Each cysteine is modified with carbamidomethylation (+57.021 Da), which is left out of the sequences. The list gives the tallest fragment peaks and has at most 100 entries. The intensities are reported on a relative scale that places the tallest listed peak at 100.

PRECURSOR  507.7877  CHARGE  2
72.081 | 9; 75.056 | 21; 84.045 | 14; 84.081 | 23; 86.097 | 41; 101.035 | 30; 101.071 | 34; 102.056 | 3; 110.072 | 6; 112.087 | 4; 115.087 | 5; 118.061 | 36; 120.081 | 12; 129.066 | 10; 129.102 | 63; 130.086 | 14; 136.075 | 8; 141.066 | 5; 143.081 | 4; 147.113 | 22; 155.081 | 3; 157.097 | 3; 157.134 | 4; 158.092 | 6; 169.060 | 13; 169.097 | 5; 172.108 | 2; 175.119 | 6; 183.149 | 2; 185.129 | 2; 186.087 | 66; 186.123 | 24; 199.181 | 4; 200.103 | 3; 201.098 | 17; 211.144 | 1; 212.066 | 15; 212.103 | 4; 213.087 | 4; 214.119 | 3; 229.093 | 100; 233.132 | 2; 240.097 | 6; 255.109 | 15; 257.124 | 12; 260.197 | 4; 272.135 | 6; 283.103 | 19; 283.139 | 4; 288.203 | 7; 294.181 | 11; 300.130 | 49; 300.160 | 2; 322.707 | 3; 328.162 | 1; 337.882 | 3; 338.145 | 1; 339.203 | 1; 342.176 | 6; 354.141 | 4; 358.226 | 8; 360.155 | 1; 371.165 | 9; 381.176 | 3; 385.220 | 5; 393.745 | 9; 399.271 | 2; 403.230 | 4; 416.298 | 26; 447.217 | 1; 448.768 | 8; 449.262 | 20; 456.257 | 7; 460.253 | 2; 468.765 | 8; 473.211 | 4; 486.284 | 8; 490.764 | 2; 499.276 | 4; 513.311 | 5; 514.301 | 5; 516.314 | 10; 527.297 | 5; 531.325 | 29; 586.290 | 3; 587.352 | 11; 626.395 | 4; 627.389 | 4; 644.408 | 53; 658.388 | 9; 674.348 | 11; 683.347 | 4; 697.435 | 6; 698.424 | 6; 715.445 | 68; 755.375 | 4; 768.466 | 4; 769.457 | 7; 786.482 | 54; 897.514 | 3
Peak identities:
  147.113 y1 +K
  260.197 y2 +L
  416.298 y3 +R
  531.325 y4 +D
  644.408 y5 +L
  322.707 y5++
  715.445 y6 +A
  358.226 y6++
  786.482 y7 +A
  393.745 y7++
  101.035 b1 +(+43.01)-G
  229.093 b2 +Q
  300.130 b3 +A
  371.165 b4 +A
  755.375 b7 +LDR
  129.102 y1-H2O
  130.086 y1-NH3
  399.271 y3-NH3
  513.311 y4-H2O
  514.301 y4-NH3
  626.395 y5-H2O
  697.435 y6-H2O
  698.424 y6-NH3
  768.466 y7-H2O
  769.457 y7-NH3
  897.514 y8-NH3
  448.768 y8-H2O++
  449.262 y8-NH3++
  212.066 b2-NH3
  283.103 b3-NH3
  354.141 b4-NH3
  201.098 a2
  272.135 a3
  499.276 parent-NH3++
  115.087 internal AA-CO
  143.081 internal AA
  157.134 internal AL-CO
  172.108 internal QA-CO
  185.129 internal AL
  200.103 internal QA
  385.220 internal LDR
  456.257 internal ALDR
  84.045 imm. Q-NH3
  84.081 imm. K-NH3
  86.097 imm. L/I
  101.071 imm. Q
  112.087 imm. R-NH3
Leading candidate: (+43.01)-GQAALDRLK
Probability correct: 0.99
Other candidates: none
PTMs: carbamylation on the N-terminus; Mass error: -0.9 ppm; Cleavages seen: 8 of 8; Protein: Large ribosomal subunit protein uL13 (RPL13A, P40429); Neutral mass: 1013.561 Da

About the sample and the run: Origin (species): Homo sapiens. Recorded for this sample: material: lung tissue; clinical group: lung squamous cell carcinoma tumor; method: label-free LC-MS/MS, Q Exactive, basic reversed-phase fractionation; fraction: bRPLC fraction 08. For digestion, trypsin was used. For these spectra the fragmentation method was HCD.